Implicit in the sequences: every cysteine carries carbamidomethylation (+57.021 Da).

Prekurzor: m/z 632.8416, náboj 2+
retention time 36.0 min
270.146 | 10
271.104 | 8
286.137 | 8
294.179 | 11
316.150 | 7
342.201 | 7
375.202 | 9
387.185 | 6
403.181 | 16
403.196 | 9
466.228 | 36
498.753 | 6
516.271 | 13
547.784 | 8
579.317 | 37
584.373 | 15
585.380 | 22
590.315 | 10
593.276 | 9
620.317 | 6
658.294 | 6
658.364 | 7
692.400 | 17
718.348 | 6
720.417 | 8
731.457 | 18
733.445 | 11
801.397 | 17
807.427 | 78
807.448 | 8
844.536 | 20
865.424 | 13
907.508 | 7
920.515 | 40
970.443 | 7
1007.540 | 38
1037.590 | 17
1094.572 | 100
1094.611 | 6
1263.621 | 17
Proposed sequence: AVSSLDILGDFK [firm, 99%]
Mods: none; Elemental formula: C57H93N13O19; Precursor error: -1.9 ppm; Share of listed intensity explained: 57%; Bonds covered: 8 of 11; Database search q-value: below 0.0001; Protein's organism: Mus musculus
Annotated peaks: 1094.572 [y10], 807.427 [y7], 920.515 [y8], 1007.540 [y9], 579.317 [y5], 466.228 [y4], 692.400 [y6], 403.181 [SSLD internal], 294.179 [y2], 547.784 [y10++], 342.201 [LDI internal], 316.150 [SLD internal]

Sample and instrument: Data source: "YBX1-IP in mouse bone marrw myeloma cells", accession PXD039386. Origin (species): Mus musculus. Digestion enzyme: trypsin. Note that the data were acquired on Q Exactive HF with CID fragmentation.